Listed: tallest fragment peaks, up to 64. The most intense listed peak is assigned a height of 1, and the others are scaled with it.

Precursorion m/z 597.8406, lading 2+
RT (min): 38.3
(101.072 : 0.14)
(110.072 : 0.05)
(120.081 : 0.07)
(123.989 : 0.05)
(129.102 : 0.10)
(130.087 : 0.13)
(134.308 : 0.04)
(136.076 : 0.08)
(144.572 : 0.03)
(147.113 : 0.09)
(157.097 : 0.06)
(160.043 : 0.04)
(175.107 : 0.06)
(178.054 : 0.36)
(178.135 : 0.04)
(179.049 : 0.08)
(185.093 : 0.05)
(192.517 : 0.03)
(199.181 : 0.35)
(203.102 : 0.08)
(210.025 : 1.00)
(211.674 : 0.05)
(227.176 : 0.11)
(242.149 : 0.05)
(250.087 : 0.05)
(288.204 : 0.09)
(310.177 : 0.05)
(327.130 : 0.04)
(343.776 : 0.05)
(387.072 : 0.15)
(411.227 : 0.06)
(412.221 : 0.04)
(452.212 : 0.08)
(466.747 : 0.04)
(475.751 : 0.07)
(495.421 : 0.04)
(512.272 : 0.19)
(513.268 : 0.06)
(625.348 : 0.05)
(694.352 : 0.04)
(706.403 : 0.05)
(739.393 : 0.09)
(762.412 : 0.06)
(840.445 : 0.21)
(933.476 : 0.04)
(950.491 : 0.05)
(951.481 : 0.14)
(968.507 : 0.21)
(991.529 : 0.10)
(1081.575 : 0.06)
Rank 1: ILQTNITTYK
Match probability: 99%
Calculated monoisotopic mass: 1193.6656 Da | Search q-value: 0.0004 | Neutral mass: 1193.667 Da
Peaks accounted for: y1 = 147.113, y2 = 310.177, y3 = 411.227, y4 = 512.272, y5 = 625.348, y6 = 739.393, y7 = 840.445, y8 = 968.507, y9 = 1081.575, b2 = 227.176, y1-H2O = 129.102, y1-NH3 = 130.087, y7-NH3^2 = 412.221, y8-H2O = 950.491, y8-NH3 = 951.481, y8-H2O^2 = 475.751, a2 = 199.181, immonium Q = 101.072, immonium Y = 136.076

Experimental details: Proteins were subjected to digestion with trypsin. The fragmentation method was HCD, and the measurements were made on Q Exactive.